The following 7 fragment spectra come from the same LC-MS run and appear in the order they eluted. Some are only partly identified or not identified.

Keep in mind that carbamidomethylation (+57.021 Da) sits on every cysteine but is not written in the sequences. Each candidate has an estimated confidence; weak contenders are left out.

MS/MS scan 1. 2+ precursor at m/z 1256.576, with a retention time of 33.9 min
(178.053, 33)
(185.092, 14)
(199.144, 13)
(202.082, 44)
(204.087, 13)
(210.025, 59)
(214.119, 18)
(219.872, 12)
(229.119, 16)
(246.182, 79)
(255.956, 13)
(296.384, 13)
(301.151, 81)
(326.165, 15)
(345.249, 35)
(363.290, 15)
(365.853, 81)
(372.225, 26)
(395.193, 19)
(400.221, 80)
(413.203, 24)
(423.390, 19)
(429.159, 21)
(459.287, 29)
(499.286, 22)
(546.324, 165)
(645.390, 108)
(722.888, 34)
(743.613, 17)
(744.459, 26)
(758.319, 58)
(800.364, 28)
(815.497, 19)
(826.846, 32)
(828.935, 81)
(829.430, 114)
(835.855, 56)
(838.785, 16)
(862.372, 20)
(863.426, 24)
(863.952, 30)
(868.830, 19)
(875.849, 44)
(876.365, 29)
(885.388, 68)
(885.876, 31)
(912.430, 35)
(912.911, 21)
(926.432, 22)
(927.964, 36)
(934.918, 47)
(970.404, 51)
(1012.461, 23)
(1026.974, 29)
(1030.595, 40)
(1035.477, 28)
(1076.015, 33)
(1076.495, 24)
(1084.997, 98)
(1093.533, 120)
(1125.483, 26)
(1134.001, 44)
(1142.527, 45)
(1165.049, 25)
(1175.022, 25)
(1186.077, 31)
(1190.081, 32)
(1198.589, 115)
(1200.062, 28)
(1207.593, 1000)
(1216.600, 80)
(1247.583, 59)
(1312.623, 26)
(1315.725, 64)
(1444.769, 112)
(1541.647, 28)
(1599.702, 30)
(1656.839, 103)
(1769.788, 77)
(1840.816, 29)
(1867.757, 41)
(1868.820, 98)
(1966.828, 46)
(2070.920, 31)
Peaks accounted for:
y2 +VK	246.182
y3 +V	345.249
y4 +N	459.287
y5 +S	546.324
y6 +V	645.390
y7 +V	744.459
y8 +A	815.497
y10 +NT	1030.595
y12 +RE	1315.725
y13 +E	1444.769
y13++	722.888
y15 +PD	1656.839
y15++	828.935
y16++ +S[Phospho]	912.430
y20++	1142.527
b2 +LD	229.119
b16	1867.757
b17 +V	1966.828
b20++ +SNV	1134.001
y16-H3PO4++	863.426
y17-H3PO4++	927.964
y20-H3PO4++	1093.533
b4-H2O	413.203
b7-H3PO4	758.319
b9-H3PO4	970.404
b14-H3PO4	1599.702
b15-H3PO4++	835.855
b15-H2O++	875.849
b16-H3PO4	1769.788
b16-H3PO4++	885.388
b17-H3PO4	1868.820
b17-H3PO4++	934.918
b19-H3PO4++	1035.477
b20-H3PO4++	1084.997
b20-NH3++	1125.483
b21-NH3++	1175.022
precursor-H3PO4++	1207.593
precursor-H2O++	1247.583
int VV	199.144
int SN	202.082
int NV	214.119
int VSN	301.151
int VVSN	400.221
y15++ isotope	829.430
Potential peptides:
- LDTTEES[Phospho]PDERENTAVVSNVVK [99%]
Molecular formula: C100H167N28O45P
Share of listed intensity explained: 75%
Protein's organism: Arabidopsis thaliana

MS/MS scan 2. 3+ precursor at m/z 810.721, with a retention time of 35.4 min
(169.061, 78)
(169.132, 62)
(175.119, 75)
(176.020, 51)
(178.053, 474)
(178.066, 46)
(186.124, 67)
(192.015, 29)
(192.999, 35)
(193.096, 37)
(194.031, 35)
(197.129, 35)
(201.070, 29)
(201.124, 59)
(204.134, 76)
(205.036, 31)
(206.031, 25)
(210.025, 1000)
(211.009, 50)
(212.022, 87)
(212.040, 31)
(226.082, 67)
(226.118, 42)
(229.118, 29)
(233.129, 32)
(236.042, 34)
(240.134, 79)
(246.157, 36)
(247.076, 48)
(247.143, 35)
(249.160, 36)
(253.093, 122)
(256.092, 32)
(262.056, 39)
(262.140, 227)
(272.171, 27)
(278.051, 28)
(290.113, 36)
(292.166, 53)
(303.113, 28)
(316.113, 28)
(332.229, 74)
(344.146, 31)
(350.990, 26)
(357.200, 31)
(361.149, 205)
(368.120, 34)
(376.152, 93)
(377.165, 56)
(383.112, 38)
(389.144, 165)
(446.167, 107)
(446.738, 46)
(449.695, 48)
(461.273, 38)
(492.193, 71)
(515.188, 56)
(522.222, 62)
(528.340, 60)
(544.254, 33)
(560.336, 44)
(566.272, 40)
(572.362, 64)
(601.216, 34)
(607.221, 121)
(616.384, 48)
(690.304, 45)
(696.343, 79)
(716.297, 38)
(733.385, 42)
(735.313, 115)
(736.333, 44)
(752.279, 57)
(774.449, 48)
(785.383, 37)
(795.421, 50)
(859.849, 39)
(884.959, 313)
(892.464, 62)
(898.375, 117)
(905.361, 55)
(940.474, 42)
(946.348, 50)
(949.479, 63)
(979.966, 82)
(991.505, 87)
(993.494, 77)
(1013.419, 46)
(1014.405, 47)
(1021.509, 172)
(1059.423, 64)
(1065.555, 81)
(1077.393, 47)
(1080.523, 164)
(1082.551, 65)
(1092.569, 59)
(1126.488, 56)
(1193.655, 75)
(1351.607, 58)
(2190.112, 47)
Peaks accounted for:
y2 +GK	204.134
y3 +K	332.229
y4 +E	461.273
y5 +V	560.336
y9	1065.555
y10 +K	1193.655
y15++	884.959
y16++ +E	949.479
y18++ +GS	1021.509
b2 +AN[Ammonia-loss]	169.061
b3 +G	226.082
b4 +Y	389.144
b5 +G	446.167
y2-H2O	186.124
y16-H2O++	940.474
b6-H2O	515.188
a4	361.149
Potential peptides:
- AN[Ammonia-loss]GYGSEPYDSIKYNEVVEKGK [70%]

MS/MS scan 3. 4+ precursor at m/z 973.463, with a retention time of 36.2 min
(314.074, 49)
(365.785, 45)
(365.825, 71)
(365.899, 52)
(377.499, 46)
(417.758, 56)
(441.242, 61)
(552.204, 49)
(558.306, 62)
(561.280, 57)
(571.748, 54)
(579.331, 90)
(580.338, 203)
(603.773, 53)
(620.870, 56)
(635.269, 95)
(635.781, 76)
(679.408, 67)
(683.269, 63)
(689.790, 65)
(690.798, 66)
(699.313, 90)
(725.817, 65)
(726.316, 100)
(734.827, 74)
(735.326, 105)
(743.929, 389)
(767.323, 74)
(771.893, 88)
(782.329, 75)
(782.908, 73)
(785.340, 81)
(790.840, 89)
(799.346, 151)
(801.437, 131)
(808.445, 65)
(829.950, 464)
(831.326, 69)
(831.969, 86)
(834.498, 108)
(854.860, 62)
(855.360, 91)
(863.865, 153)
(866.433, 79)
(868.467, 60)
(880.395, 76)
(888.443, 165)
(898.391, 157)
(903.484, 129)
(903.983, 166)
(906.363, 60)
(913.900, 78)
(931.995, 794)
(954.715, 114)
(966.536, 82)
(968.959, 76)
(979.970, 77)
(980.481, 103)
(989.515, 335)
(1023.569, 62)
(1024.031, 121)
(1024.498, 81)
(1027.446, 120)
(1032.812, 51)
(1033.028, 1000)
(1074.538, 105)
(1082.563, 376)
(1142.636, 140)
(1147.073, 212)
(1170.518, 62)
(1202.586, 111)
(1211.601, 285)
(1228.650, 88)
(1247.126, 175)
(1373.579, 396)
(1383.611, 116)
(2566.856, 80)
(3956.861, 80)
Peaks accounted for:
y5	579.331
y7 +VR	834.498
y7++	417.758
y10++ +PVE	580.338
y12++ +VV	679.408
y13++ +E	743.929
y14++ +D	801.437
y15++ +G	829.950
y16++ +F	903.484
y17++ +G	931.995
y18++ +D	989.515
y19++ +S	1033.028
y20++ +V	1082.563
y21++ +E	1147.073
y22++ +E	1211.601
y23++ +A	1247.126
b6	785.340
b8 +LE	1027.446
b10++ +NQ	635.269
b11++ +Q	699.313
b12++ +A	734.827
b13++ +E	799.346
b14++ +E	863.865
y10-NH3	1142.636
y11-H2O++	620.870
y19-H2O++	1024.031
y19-NH3++	1024.498
y22-H2O++	1202.586
b6-H2O	767.323
b7-H2O	880.395
b11-NH3++	690.798
b12-H2O++	725.817
b12-NH3++	726.316
b13-NH3++	790.840
b14-H2O++	854.860
b14-NH3++	855.360
precursor-NH3++++	968.959
b12++ isotope	735.326
y16++ isotope	903.983
Potential peptides:
- EKHCETLENQQAEEVSDGFGDEVVPVEVRPGHIR selected as M+1 [85%]
Molecular formula: C164H257N49O59S
Share of listed intensity explained: 68%
Protein's organism: Arabidopsis thaliana

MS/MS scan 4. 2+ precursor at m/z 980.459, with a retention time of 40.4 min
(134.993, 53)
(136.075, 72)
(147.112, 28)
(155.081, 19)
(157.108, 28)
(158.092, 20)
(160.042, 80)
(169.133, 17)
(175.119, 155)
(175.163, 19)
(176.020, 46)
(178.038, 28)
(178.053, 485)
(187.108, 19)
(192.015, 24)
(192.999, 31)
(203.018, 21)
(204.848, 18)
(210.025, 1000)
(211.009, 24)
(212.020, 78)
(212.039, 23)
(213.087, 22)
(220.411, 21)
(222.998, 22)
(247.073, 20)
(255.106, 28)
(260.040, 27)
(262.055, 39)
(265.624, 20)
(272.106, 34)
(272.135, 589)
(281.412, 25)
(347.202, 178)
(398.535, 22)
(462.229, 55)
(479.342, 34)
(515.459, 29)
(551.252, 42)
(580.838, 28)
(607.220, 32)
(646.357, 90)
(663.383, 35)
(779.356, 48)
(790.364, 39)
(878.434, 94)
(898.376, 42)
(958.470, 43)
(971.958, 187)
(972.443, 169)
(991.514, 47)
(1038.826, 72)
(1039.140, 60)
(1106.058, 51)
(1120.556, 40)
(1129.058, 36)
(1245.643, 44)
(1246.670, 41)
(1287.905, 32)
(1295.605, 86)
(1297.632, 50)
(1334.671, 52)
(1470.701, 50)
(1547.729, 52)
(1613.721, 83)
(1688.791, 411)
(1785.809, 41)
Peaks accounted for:
y1 +R	175.119
y3 +AT	347.202
y4 +D	462.229
y7 +AQE	790.364
y12	1470.701
y14 +FA	1688.791
b2 +RN[Deamidated]	272.135
b13	1613.721
b15 +AT	1785.809
y1-H2O	157.108
y1-NH3	158.092
b2-NH3	255.106
precursor-NH3++	971.958
imm. Y	136.075
Potential peptides:
- RN[Deamidated]FAFIQYEAQEDATR [55%]

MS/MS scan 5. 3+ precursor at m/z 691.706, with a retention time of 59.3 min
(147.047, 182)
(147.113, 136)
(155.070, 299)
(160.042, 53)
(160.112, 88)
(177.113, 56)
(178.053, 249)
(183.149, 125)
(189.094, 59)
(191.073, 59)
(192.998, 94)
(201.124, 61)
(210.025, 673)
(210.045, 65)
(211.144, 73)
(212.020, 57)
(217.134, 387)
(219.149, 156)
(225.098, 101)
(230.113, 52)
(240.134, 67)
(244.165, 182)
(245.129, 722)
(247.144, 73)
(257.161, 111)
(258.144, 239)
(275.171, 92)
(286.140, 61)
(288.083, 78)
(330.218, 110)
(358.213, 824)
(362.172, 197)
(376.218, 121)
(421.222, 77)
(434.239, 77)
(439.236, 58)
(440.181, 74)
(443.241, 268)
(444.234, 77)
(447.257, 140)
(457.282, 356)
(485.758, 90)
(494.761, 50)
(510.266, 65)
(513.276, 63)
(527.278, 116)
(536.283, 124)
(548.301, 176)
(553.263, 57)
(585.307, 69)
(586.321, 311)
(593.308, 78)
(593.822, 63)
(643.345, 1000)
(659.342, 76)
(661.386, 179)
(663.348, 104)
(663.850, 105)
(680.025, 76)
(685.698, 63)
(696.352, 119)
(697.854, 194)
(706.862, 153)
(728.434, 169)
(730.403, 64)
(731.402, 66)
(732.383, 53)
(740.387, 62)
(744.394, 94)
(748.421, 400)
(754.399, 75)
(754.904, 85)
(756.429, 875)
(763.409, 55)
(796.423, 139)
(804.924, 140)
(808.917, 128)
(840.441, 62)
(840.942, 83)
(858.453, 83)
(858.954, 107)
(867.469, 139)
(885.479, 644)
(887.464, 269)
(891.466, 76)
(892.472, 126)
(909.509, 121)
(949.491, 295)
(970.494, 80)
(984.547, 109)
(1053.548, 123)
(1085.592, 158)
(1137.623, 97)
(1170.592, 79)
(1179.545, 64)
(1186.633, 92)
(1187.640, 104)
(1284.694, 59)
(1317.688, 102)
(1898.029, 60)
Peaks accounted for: none
Potential peptides: unknown

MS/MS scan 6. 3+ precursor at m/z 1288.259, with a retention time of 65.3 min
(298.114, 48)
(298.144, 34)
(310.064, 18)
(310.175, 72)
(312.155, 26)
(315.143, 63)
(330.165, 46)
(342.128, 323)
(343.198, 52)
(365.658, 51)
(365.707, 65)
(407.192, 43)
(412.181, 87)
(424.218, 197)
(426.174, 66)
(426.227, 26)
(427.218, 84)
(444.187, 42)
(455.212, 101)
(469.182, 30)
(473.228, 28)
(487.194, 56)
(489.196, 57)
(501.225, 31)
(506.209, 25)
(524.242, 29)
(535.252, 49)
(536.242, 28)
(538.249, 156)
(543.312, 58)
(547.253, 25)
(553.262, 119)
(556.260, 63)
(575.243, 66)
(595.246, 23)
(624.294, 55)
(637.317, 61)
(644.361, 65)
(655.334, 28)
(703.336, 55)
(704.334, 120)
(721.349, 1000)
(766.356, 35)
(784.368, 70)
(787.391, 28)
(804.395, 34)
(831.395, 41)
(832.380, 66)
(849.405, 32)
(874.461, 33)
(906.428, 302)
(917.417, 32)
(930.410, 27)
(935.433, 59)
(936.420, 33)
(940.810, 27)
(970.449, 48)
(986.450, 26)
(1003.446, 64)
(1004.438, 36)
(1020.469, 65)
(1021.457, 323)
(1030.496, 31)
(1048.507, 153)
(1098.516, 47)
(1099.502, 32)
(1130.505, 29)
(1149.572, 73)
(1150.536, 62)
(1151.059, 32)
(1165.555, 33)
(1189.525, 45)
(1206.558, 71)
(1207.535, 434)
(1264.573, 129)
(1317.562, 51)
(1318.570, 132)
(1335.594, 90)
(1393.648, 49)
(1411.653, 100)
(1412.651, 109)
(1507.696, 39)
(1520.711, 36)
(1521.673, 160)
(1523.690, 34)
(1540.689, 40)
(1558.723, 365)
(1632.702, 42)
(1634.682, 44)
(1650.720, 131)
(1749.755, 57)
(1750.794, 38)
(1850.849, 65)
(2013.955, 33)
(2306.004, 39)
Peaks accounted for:
y2 +YK	310.175
y3 +N	424.218
y4 +E	553.262
y5 +A	624.294
y6 +P	721.349
y7 +Q	849.405
y8 +G	906.428
y9 +N[Deamidated]	1021.457
y10 +W	1207.535
y11 +Q	1335.594
y12 +W	1521.673
y13 +E	1650.720
y14 +V	1749.755
y15 +T	1850.849
b3 +DKV	343.198
b5 +SL	543.312
b6 +T	644.361
b7 +C	804.395
b8 +M	935.433
b9 +I	1048.507
b10 +T	1149.572
b11 +D	1264.573
b12 +F	1411.653
b13 +F	1558.723
b25++	1507.696
y3-NH3	407.192
y4-H2O	535.252
y4-NH3	536.242
y6-H2O	703.336
y6-NH3	704.334
y7-H2O	831.395
y7-NH3	832.380
y9-H2O	1003.446
y9-NH3	1004.438
y10-H2O	1189.525
y11-H2O	1317.562
y11-NH3	1318.570
y13-H2O	1632.702
b8-H2O	917.417
b9-H2O	1030.496
b12-H2O	1393.648
b19-NH3++	1098.516
b23-H2O++	1412.651
int ITD-H2O	312.155
int WQ	315.143
int ITD	330.165
int PED	342.128
int PAEN	412.181
int EWQ-H2O	426.174
int EWQ	444.187
int PEDI	455.212
int QWN[Deamidated]G	487.194
int FPED	489.196
int WQW	501.225
int LTCM	506.209
int PEDIT	556.260
int PAENY	575.243
Potential peptides:
- DKVSLTCMITDFFPEDITVEWQWN[Deamidated]GQPAENYK [98%]
Molecular formula: C174H252N40O56S2
Share of listed intensity explained: 79%

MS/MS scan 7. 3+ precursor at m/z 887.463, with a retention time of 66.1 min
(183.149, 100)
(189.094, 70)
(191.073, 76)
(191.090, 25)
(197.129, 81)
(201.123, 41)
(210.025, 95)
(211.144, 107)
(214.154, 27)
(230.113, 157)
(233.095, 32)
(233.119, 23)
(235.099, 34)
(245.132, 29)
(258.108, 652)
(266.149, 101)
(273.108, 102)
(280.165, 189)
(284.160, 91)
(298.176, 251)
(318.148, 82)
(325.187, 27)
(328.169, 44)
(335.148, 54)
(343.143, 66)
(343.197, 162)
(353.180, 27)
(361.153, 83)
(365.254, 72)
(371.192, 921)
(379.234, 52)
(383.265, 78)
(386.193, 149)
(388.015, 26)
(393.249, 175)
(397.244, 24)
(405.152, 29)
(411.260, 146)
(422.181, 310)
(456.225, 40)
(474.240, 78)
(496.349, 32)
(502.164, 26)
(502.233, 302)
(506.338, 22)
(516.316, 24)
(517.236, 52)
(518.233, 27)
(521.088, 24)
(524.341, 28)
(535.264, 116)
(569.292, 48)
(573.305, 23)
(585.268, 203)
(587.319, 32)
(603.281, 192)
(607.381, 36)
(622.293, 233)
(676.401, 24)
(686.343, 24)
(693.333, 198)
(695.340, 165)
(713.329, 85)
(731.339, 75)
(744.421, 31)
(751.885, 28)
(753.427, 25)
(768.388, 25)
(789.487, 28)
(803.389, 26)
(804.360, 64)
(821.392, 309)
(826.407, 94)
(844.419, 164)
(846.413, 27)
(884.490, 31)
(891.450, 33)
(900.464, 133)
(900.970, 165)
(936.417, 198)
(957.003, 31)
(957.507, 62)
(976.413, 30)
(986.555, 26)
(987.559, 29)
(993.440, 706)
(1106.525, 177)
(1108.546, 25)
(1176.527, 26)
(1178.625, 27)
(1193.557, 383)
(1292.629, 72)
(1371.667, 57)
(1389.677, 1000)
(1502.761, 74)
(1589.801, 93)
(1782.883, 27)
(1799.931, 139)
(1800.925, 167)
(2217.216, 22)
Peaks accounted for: none
Potential peptides: no confident match

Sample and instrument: In terms of species, the sample is from Arabidopsis thaliana. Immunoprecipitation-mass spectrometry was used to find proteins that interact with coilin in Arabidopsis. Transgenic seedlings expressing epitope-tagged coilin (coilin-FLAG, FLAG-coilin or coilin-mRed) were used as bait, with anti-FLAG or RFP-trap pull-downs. 2-week-old seedlings ground in liquid nitrogen, extracted in SPII+ buffer, anti-FLAG M2 or RFP-trap magnetic bead IP; digested peptides run on an Ultimate 3000 nanoLC with a 90 min gradient on a Q Exactive; Proteome Discoverer search against Araport11. Conditions of this sample: strain: Col-0; material: seedlings; time: 2 weeks old. Proteolysis: trypsin. Fragmentation was carried out by HCD, with Q Exactive as the instrument.